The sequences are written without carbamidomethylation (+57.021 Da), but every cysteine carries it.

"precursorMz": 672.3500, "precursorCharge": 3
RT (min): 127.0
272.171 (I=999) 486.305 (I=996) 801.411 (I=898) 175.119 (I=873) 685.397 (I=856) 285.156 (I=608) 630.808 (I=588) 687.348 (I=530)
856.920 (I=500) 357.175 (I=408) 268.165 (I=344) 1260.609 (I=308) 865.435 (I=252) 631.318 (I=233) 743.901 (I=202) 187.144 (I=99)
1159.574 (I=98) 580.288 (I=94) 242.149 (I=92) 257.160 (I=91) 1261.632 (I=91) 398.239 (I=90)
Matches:
1. ATIQDLITSGSQDPNKAQK, 90%
Modifications: none; Molecular formula: C84H143N25O32; Monoisotopic mass: 2014.0331 Da; Explained intensity: 57%; From protein: Dehydrogenase subunit (PP_1661, Q88MB3); Residues: 86-104; Measured neutral mass: 2014.028 Da; Order taken from the database: A1-I3, S9-D13, P14-K19
Annotated peaks:
int IQ	242.15
y2-H2O	257.16
b3-H2O	268.17
int IQD	357.18
y11²⁺	580.29
y12²⁺	630.81
y6	685.40
y13²⁺	687.35
y14²⁺	743.90
y15²⁺	801.41
y16-NH3²⁺	856.92
y16²⁺	865.44
y11	1159.57
y12	1260.61

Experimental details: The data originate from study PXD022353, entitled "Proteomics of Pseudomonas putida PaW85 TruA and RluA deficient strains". Source organism: Pseudomonas putida KT2440. Conditions of this sample: strain: PaW85 (KT2440 isogenic); material: whole cells; genotype: wild type; medium: M9 glucose + casamino acids; time: mid-log phase. The peptides result from digestion with trypsin. Instrument | LTQ Orbitrap XL.